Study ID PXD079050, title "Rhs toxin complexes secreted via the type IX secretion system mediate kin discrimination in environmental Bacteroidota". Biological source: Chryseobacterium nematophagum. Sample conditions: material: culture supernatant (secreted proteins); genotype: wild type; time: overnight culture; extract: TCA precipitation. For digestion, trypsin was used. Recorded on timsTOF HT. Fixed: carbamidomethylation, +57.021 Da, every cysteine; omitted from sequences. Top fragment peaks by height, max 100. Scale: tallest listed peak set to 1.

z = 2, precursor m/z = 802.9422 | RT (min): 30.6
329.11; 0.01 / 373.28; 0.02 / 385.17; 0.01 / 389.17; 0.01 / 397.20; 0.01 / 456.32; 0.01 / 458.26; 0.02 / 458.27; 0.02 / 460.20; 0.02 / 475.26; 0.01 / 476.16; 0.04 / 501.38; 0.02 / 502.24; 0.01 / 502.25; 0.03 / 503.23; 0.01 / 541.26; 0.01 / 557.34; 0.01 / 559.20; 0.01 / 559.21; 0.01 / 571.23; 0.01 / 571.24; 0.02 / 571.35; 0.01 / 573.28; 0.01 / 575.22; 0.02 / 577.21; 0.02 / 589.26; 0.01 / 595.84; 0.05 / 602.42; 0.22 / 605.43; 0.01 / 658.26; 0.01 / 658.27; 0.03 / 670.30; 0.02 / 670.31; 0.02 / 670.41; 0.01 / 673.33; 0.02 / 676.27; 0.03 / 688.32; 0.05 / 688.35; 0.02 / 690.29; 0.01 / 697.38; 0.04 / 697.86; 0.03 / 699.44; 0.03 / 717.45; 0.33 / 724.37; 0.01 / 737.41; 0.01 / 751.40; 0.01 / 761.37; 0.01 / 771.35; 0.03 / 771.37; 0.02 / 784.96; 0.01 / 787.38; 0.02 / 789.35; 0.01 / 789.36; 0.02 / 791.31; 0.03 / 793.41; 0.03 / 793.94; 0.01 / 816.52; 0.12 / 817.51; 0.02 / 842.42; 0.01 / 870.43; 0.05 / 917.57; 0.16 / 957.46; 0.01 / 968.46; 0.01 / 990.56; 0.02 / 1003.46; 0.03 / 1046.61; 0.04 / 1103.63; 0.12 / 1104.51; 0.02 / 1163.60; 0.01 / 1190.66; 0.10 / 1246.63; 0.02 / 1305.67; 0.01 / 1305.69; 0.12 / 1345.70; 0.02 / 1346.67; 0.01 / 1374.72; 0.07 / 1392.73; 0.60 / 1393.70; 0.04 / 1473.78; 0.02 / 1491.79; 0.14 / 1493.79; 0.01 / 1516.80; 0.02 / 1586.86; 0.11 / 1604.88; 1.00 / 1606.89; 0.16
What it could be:
1. IVSDSGETVN[Deamidated]TKILK [0.99]
Mods: deamidation on N10
Calculated monoisotopic mass: 1603.8669 Da
Matched intensity: 76%
Bond coverage: 13 of 14
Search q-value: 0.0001
Measured neutral mass: 1603.870 Da
Peaks accounted for: 1604.88 = parent; 1392.73 = y13; 717.45 = y6; 602.42 = y5; 917.57 = y8; 1491.79 = y14; 1305.69 = y12; 1103.63 = y10; 816.52 = y7; 1190.66 = y11; 1374.72 = y13-H2O; 595.84 = y11++; 870.43 = b9-H2O; 688.32 = b7; 1046.61 = y9; 1003.46 = b10; 699.44 = y6-H2O; 771.35 = b8-H2O; 502.25 = b5; 1104.51 = b11; 789.36 = b8; 670.31 = b7-H2O; 501.38 = y4; 1473.78 = y14-H2O; 1345.70 = b13; 373.28 = y3; 688.35 = y13-NH3++; 541.26 = b6-H2O; 456.32 = int(TKIL); 389.17 = int(VSDS); 761.37 = a8; 793.94 = parent-H2O++; 397.20 = b4-H2O